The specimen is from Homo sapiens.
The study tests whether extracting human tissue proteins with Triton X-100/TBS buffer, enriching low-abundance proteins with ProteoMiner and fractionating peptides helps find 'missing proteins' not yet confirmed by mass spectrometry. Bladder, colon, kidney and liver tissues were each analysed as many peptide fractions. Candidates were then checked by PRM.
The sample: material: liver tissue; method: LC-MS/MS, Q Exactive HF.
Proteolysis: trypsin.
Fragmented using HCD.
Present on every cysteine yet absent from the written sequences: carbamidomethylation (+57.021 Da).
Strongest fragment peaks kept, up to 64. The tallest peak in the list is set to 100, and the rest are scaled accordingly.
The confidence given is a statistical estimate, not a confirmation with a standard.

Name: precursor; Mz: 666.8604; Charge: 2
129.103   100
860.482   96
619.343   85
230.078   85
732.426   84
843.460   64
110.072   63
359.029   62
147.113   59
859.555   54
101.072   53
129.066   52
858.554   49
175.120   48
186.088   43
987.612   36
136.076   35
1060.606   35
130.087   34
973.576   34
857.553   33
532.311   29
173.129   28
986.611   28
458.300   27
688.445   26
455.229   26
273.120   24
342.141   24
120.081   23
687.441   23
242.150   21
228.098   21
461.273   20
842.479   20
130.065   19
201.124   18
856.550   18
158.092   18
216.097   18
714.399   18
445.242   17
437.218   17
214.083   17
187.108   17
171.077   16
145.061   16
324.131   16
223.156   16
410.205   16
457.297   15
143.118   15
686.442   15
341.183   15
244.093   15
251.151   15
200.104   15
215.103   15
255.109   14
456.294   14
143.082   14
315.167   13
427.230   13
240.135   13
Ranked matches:
* GAGSSIQLSANTVK	high
PTMs: none
Monoisotopic mass: 1331.7045 Da
Precursor mass error: +1.3 ppm
Matched intensity: 51%
Source protein: Adhesion G protein-coupled receptor L2 (ADGRL2, O95490)
Organism: Homo sapiens
Neutral mass: 1331.706 Da
Residues the ladder does not order: G1-A2, N11-V13
Peak identities: {"129.103": "y1-18", "860.482": "y8", "619.343": "y6", "732.426": "y7", "843.460": "y8-17", "147.113": "y1", "101.072": "a2", "129.066": "b2", "186.088": "b3", "1060.606": "y10", "130.087": "y1-17", "973.576": "y9", "532.311": "y5", "173.129": "internal-SI-28", "455.229": "b6-18", "273.120": "b4", "342.141": "b5-18", "242.150": "internal-IQ", "461.273": "y4", "842.479": "y8-18", "201.124": "internal-SI", "158.092": "a3", "216.097": "internal-NT", "145.061": "internal-GS", "255.109": "b4-18", "315.167": "internal-NTV"}